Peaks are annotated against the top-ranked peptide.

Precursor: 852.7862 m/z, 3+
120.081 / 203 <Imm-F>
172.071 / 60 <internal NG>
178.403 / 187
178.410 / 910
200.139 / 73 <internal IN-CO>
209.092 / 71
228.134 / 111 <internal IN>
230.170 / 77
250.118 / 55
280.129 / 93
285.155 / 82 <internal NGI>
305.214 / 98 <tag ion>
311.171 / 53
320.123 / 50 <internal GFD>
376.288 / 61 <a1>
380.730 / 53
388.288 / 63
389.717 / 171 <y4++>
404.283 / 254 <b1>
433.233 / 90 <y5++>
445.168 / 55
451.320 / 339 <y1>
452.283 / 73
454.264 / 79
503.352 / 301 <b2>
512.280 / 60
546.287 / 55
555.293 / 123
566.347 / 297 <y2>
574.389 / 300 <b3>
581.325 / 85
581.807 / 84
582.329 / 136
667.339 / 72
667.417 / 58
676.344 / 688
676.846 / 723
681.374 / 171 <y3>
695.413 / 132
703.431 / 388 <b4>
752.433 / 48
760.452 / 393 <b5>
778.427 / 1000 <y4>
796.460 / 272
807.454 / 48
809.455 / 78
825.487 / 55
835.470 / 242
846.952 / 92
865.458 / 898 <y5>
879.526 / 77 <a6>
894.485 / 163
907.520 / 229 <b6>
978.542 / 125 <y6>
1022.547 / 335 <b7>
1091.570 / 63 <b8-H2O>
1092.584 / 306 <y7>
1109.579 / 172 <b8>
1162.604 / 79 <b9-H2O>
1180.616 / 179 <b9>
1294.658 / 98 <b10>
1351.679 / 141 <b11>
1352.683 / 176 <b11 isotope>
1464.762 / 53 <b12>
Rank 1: [TMTpro]-VVAEGFDSANGINISPDDK[TMTpro], 0.99
Formula: C99[13C]14H180N24[15N]4O38
Error: +0.1 ppm
Share of listed intensity explained: 60%
Cleavages seen: 18 of 18
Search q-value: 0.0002
From protein: Serum paraoxonase/arylesterase 2 (PON2, Q15165)
Species: Homo sapiens
Measured neutral mass: 2555.337 Da

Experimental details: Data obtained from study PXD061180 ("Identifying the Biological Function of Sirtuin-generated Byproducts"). Species: Homo sapiens. Cleaved with trypsin. Spectra were recorded on Orbitrap Fusion Lumos using HCD fragmentation.